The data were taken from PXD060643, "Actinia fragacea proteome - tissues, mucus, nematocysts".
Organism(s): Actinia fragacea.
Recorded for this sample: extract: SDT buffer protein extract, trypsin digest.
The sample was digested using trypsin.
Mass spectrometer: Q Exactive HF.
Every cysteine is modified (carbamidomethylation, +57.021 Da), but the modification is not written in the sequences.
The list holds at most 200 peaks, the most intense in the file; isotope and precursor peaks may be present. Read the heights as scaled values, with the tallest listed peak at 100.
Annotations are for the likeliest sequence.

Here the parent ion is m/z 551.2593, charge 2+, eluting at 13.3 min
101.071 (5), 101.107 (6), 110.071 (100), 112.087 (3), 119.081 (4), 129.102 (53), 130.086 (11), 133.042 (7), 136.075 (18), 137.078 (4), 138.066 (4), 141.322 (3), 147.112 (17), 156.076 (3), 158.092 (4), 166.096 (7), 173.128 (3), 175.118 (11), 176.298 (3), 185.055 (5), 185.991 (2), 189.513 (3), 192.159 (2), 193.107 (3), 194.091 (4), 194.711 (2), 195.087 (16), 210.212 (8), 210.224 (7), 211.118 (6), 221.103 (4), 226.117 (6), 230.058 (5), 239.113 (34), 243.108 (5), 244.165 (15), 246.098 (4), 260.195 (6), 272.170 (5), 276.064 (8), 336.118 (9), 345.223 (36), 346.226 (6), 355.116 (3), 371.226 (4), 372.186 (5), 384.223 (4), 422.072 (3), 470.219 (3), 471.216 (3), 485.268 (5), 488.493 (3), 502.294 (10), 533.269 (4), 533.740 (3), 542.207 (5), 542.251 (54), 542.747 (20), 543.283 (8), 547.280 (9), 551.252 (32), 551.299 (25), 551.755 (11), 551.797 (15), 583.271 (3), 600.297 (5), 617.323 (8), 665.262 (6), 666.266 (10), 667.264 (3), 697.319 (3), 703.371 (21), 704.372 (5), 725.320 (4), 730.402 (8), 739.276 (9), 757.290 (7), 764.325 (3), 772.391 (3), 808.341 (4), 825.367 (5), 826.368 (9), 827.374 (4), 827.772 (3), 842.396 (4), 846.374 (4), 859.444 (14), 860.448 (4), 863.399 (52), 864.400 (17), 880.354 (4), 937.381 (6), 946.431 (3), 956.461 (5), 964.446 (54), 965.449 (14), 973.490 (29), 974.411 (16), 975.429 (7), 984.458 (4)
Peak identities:
175.12,y1+ +R
345.22,y3+ +LG
547.28,y5+ +SD
703.37,y7+ +GV
863.40,y8+ +C
964.45,y9+ +T
239.11,b2+ +HT
757.29,b7+
158.09,y1-NH3+
846.37,y8-NH3+
946.43,y9-H2O+
221.10,b2-H2O+
739.28,b7-H2O+
211.12,a2+
542.25,prec-H2O++
110.07,H immonium
112.09,R-NH3 immonium
133.04,C(cam) immonium
346.23,y3+ isotope
542.75,prec-H2O++ isotope
704.37,y7+ isotope
864.40,y8+ isotope
965.45,y9+ isotope
Possible identities:
1. HTCGVSDLGR [secure, 99%]
Theoretical neutral mass: 1100.5033 Da | Matched intensity: 46% | Bonds covered: 6 of 9 | Protein match: Uncharacterized protein LOC116301202 (LOC116301202, A0A6P8IGY1) | Location: 192-201 | Measured neutral mass: 1100.504 Da | Stretches of unproven order: G4-V5, S6-D7, L8-G9